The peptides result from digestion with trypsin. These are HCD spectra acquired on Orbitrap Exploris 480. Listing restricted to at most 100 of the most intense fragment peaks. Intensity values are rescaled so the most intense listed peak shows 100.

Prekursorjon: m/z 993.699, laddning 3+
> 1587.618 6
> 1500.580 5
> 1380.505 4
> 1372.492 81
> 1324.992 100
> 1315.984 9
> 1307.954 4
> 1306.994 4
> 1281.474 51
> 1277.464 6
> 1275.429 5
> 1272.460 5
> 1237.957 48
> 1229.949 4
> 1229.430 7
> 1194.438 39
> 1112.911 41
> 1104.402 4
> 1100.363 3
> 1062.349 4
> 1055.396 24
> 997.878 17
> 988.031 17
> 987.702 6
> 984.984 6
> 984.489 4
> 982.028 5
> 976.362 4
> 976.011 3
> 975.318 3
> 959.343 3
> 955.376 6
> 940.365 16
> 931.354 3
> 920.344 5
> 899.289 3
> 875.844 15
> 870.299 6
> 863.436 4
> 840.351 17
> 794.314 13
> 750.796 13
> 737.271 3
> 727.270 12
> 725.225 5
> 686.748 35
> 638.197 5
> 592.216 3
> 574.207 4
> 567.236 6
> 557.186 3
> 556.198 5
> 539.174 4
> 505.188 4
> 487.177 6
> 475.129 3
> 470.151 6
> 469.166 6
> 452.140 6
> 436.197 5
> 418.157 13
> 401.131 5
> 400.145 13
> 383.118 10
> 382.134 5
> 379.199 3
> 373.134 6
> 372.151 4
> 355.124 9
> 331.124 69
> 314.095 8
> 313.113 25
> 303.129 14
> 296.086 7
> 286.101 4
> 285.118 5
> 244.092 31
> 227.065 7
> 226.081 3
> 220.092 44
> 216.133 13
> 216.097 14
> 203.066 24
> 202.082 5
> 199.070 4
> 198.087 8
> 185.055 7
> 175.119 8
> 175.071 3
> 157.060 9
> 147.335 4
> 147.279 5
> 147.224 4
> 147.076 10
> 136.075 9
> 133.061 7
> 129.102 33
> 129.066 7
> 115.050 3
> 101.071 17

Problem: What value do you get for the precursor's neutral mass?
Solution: That works out to 2978.075 Da: (m/z − 1.00728) × 3.

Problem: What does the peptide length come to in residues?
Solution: It contains 24 residues.

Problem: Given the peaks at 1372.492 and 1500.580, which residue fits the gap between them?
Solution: The observed gap, 128.088, agrees with the residue mass of lysine (K), 128.095.

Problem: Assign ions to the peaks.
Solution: {"175.119": "y1", "436.197": "y3", "567.236": "y4", "727.270": "y5", "840.351": "y6", "955.376": "y7", "1275.429": "y9", "1372.492": "y10", "686.748": "y10²⁺", "1500.580": "y11", "750.796": "y11²⁺", "1587.618": "y12", "794.314": "y12²⁺", "875.844": "y13²⁺", "940.365": "y14²⁺", "997.878": "y15²⁺", "1055.396": "y16²⁺", "1112.911": "y17²⁺", "1194.438": "y18²⁺", "1237.957": "y19²⁺", "1281.474": "y20²⁺", "1324.992": "y21²⁺", "203.066": "b2", "331.124": "b3", "418.157": "b4", "505.188": "b5", "592.216": "b6", "1100.363": "b10", "1272.460": "b21²⁺", "931.354": "y14-H2O²⁺", "1104.402": "y17-NH3²⁺", "1315.984": "y21-H2O²⁺", "1380.505": "y22-NH3²⁺", "185.055": "b2-H2O", "313.113": "b3-H2O", "314.095": "b3-NH3", "400.145": "b4-H2O", "401.131": "b4-NH3", "487.177": "b5-H2O", "574.207": "b6-H2O", "737.271": "b7-H2O", "175.071": "a2", "303.129": "a3", "987.702": "p-H2O³⁺", "988.031": "p-NH3³⁺", "198.087": "int QS-H2O", "216.097": "int QS", "216.133": "int SK", "244.092": "int DQ", "379.199": "int YSK", "475.129": "int DDDE", "101.071": "Imm-Q", "136.075": "Imm-Y"}

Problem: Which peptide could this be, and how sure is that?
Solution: SDQSSSYDDDEYSKPC[Carbamidomethyl]C[Carbamidomethyl]DLC[Carbamidomethyl]MC[Carbamidomethyl]TR
P(correct): 99%

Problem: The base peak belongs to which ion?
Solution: The m/z 1324.992 peak is y21²⁺, meaning the last 21 residues (SSSYDDDEYSKPCCDLCMCTR), charge 2+.